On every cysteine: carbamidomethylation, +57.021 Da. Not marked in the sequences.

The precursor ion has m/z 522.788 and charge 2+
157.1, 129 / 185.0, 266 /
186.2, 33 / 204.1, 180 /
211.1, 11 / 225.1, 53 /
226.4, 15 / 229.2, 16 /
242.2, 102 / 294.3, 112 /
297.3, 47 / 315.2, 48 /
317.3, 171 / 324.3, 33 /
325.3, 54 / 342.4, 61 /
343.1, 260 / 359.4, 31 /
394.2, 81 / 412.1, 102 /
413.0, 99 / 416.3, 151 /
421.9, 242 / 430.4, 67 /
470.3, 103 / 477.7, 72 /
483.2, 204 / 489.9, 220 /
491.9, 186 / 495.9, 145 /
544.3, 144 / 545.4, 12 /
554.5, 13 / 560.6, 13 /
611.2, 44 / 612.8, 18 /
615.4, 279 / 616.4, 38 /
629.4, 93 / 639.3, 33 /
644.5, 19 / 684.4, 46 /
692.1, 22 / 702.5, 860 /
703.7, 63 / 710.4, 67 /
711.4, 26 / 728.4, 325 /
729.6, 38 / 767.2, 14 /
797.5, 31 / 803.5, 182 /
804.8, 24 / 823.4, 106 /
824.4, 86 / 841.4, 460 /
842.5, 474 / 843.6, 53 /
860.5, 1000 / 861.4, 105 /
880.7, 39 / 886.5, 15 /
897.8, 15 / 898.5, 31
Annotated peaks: {"y2 +GK": 204.1, "y3 +L": 317.3, "y4 +V": 416.3, "y5 +Q": 544.3, "y6 +A": 615.4, "y7 +S": 702.5, "y8 +T": 803.5, "y9 +G": 860.5, "b2 +[+26.0157]-SA": 185.0, "b3 +G": 242.2, "b4 +T": 343.1, "b7 +SAQ": 629.4, "b8 +V": 728.4, "b9 +L": 841.4, "b10 +G": 898.5, "y7-H2O": 684.4, "y9-H2O": 842.5, "y9-H2O++": 421.9, "b3-NH3": 225.1, "b6-H2O": 483.2, "b7-H2O": 611.2, "b8-H2O": 710.4, "b9-H2O": 823.4, "a2": 157.1, "a4": 315.2, "y5 13C": 545.4, "y6 13C": 616.4, "y7 13C": 703.7, "b8 13C": 729.6, "y9 13C": 861.4}
Leading candidate: [+26.0157]-SAGTSAQVLGK
Probability correct: 85%
PTMs: an acetaldehyde adduct on the N-terminus | Calculated monoisotopic mass: 1043.5611 Da | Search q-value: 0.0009 | Protein's organism: Bacillus subtilis

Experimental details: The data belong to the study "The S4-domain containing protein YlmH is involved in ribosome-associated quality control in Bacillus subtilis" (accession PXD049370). The origin of the sample is Bacillus subtilis subsp. subtilis str. 168. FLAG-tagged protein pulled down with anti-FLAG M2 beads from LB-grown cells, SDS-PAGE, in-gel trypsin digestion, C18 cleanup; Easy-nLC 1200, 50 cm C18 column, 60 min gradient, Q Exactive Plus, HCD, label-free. Recorded for this sample: strain: 168; material: cells; medium: LB; extract: anti-FLAG affinity pull-down, in-gel tryptic digest. Digestion of the proteins employed trypsin. Instrument | Q Exactive Plus. Fragment m/z values are accurate only to about 0.5.